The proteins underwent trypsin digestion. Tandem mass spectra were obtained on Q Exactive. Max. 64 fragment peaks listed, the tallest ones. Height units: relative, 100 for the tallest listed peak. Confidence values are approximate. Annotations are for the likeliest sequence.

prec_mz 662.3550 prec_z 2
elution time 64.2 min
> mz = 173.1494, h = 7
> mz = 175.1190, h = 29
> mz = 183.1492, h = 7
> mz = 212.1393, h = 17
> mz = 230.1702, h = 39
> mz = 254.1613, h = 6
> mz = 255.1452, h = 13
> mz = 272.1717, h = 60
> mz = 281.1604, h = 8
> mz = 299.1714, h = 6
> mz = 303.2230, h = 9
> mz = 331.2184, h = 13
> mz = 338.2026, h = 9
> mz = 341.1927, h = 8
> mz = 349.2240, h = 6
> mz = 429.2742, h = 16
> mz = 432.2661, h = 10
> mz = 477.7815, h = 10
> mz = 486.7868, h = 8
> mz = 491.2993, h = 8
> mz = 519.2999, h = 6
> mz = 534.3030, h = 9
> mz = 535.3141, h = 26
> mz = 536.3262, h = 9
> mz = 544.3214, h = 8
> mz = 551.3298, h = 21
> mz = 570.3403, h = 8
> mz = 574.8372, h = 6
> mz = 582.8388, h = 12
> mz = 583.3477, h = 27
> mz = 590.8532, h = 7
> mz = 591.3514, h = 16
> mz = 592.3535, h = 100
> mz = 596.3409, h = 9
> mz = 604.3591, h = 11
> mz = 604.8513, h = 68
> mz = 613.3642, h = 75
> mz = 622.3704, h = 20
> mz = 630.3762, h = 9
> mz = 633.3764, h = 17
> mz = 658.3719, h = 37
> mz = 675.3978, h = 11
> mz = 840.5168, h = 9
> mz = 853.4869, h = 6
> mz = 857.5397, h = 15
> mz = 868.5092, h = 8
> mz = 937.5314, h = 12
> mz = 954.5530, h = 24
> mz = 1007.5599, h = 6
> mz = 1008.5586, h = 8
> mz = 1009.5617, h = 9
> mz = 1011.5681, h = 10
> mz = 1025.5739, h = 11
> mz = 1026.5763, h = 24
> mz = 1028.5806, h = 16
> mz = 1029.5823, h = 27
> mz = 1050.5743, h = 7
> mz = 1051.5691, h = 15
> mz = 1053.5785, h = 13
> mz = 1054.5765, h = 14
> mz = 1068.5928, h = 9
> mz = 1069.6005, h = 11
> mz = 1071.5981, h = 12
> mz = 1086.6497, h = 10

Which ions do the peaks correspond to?
175.1190 y1 | 272.1717 y2 | 331.2184 b1 | 432.2661 b2 | 519.2999 b3 | 675.3978 b4 | 338.2026 b4(2+) | 254.1613 y2-H2O | 255.1452 y2-NH3 | 341.1927 y3-H3PO4 | 551.3298 y5-H3PO4 | 658.3719 b4-NH3 | 868.5092 b6-NH3 | 954.5530 b7-H3PO4 | 477.7815 b7-H3PO4(2+) | 303.2230 a1 | 491.2993 a3 | 613.3642 parent-H3PO4(2+) | 230.1702 cleaved tag

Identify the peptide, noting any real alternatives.
* [+229.1629]-TTSRPIS[+79.9663]PR	0.99

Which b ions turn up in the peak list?
b1, b2, b3 and b4.